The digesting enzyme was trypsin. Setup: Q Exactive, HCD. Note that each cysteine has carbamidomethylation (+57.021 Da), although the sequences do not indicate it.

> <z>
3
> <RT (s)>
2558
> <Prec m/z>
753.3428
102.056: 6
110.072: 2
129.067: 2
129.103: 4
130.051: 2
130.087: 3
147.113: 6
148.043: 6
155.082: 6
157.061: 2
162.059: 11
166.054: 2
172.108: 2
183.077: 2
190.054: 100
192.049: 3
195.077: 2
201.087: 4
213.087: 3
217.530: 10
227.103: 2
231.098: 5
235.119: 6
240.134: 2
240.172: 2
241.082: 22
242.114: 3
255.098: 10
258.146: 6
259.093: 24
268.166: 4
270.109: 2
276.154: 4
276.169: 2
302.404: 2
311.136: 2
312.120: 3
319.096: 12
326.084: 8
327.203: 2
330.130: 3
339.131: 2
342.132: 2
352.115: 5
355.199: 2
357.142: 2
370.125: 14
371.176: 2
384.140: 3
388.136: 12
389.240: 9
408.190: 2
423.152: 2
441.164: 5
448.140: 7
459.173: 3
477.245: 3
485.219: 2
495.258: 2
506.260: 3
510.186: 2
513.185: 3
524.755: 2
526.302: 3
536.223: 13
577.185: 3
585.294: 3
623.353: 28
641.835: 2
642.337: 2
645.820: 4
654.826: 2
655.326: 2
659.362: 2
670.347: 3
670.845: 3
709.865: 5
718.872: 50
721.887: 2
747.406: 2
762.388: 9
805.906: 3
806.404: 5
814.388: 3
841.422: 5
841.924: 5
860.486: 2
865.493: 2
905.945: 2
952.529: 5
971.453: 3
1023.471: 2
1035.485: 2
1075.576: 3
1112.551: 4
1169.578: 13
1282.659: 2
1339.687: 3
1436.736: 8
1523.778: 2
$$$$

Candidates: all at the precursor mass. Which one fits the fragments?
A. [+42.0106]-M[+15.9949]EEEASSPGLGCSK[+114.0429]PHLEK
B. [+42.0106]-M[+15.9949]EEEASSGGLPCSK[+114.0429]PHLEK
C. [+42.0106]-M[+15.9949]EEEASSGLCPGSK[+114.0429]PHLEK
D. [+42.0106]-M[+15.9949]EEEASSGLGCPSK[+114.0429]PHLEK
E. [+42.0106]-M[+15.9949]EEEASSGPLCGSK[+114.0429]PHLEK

It's A: [+42.0106]-M[+15.9949]EEEASSPGLGCSK[+114.0429]PHLEK. Number of matched b and y ions: 25 for A, 19 for B, 18 for C, 18 for D and 22 for E.

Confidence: 99%
Assigned peaks:
190.054  b1
718.872  y12++
623.353  y5
259.093  internal EE
241.082  internal EE-H2O
370.125  internal EEE-H2O
1169.578  y9
388.136  internal EEE
319.096  b2
162.059  a1
255.098  b2-CH4SO
389.240  y3
762.388  y13++
1436.736  y12
448.140  b3
155.082  internal PG
258.146  y2-H2O
102.056  imm E
235.119  internal PH
147.113  y1
841.924  y15++ isotope
952.529  y7
231.098  internal EE-CO
841.422  y15++
709.865  y12-H2O++
806.404  y14++ isotope
201.087  internal EA
276.154  y2
129.103  y1-H2O
1112.551  y8
268.166  internal PGL
585.294  y9++
805.906  y14++
577.185  b4
242.114  internal SPG
330.130  internal EEA
1339.687  y11
477.245  internal PHLE
384.140  b3-CH4SO
513.185  b4-CH4SO
670.845  y11++ isotope
526.302  y4
312.120  internal EEA-H2O
130.087  y1-NH3
459.173  internal EEEA
670.347  y11++
642.337  y10++ isotope
865.493  y6
905.945  y16++
1523.778  y13
1282.659  y10
641.835  y10++
485.219  internal PGLGC
110.072  imm H
355.199  internal SPGL
183.077  internal EA-H2O